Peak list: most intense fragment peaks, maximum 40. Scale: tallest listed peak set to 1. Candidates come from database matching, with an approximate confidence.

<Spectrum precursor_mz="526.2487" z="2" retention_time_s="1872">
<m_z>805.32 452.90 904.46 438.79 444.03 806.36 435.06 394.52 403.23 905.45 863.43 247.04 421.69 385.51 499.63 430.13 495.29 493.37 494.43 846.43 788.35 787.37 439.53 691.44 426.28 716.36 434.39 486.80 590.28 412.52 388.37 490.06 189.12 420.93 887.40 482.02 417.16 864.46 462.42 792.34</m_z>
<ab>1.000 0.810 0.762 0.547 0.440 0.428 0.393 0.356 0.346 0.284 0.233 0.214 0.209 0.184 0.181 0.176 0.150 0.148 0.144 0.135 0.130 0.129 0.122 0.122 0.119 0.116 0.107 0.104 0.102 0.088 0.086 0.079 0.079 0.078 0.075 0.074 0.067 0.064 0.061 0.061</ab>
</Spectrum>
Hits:
* TSAKDSTNVE: very strong
Molecular formula: C41H70N12O20; Calculated mass: 1050.4829 Da; Mass error: -0.1 ppm; Intensity explained: 57%; Cleavages seen: 7 of 9; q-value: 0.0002; Protein: GTP-binding protein ypt1 (ypt1, P11620); Residues: 150-159; Organism: Schizosaccharomyces pombe; Residues whose order the peaks leave open: T1-S2, D5-S6
Marked peaks:
189.12	b2
247.04	y2
388.37	b4
403.23	b8²⁺
452.90	b9²⁺
462.42	y4
590.28	b6
691.44	b7
787.37	b8-H2O
788.35	b8-NH3
792.34	y7
805.32	b8
806.36	b8 13C
846.43	y8-NH3
863.43	y8
864.46	y8 13C
887.40	b9-NH3
904.46	b9
905.45	b9 13C

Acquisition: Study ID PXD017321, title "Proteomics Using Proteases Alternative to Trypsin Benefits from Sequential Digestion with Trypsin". organism=Schizosaccharomyces pombe OY26. Recorded for this sample: strain: oy26; material: whole cell lysate; extract: in-gel digest with GluC. The enzyme used for digestion was Glu-C. Fragmentation by CID; spectra measured on LTQ Orbitrap Elite. Fragments were measured at unit resolution, so match them within 0.5 m/z.